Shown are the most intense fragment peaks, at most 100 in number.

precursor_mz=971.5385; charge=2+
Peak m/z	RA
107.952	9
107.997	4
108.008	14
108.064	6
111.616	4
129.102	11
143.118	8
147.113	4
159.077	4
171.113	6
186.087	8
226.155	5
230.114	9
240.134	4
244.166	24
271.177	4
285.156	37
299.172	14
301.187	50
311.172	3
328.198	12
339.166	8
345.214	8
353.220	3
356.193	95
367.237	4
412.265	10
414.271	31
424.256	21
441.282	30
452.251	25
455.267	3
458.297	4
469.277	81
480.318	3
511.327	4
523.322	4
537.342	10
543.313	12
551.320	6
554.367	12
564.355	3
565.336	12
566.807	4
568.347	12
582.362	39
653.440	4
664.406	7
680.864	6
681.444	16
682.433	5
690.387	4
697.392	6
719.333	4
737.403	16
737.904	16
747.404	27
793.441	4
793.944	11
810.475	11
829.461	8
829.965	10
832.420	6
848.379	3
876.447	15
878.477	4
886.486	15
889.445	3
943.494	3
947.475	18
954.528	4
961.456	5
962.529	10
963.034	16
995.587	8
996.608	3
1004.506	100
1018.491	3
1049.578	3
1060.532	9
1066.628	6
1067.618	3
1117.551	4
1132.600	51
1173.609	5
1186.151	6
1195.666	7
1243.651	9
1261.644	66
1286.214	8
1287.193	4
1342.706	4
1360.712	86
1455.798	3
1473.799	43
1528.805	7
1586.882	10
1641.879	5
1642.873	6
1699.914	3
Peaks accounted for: {"1004.506": "y10", "356.193": "b4", "1360.712": "y13", "469.277": "b5", "1261.644": "y12", "1132.600": "y11", "301.187": "y3", "1473.799": "y14", "582.362": "b6", "285.156": "b3", "414.271": "y4", "441.282": "a5", "747.404": "y7", "452.251": "b5-NH3", "244.166": "y2", "947.475": "y9", "737.904": "y14²⁺ M+1", "963.034": "p-H2O²⁺ M+1", "737.403": "y14²⁺", "876.447": "y8", "886.486": "y17²⁺", "299.172": "int. INA", "554.367": "a6", "565.336": "b6-NH3", "328.198": "a4", "543.313": "y5", "793.944": "y15²⁺", "129.102": "y1-H2O", "810.475": "b8", "962.529": "p-H2O²⁺", "1586.882": "y15", "829.965": "y16²⁺ M+1", "186.087": "int. NA", "339.166": "b4-NH3", "829.461": "y16²⁺", "143.118": "a2", "995.587": "b10", "664.406": "b7-NH3", "1195.666": "b12", "1528.805": "b15", "171.113": "b2", "680.864": "y13²⁺", "1642.873": "b16 M+1", "1066.628": "b11", "1641.879": "b16", "226.155": "y2-H2O", "566.807": "y11²⁺", "793.441": "b8-NH3", "1342.706": "y13-H2O", "690.387": "y6", "147.113": "y1", "564.355": "b6-H2O", "1455.798": "y14-H2O"}
Interpretation: GINALIVEKGAEGFEIGPK
Match confidence: 0.99
PTMs: none; Formula: C88H144N22O27; Monoisotopic mass: 1941.0571 Da; Precursor error: +2.7 ppm; Intensity explained: 80%; Measured neutral mass: 1941.062 Da; Order not fixed by the main ion series: G1-I2

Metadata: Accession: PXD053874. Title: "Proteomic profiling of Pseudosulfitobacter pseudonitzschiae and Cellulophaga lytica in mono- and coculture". The study's record names Cellulophaga lytica and Pseudosulfitobacter pseudonitzschiae. Recorded for this sample: material: cells from agar colonies; medium: RMAR agar (1.2% agar). Proteins were digested with trypsin. The mass spectrometer used was Orbitrap Exploris 480, with HCD as the fragmentation method.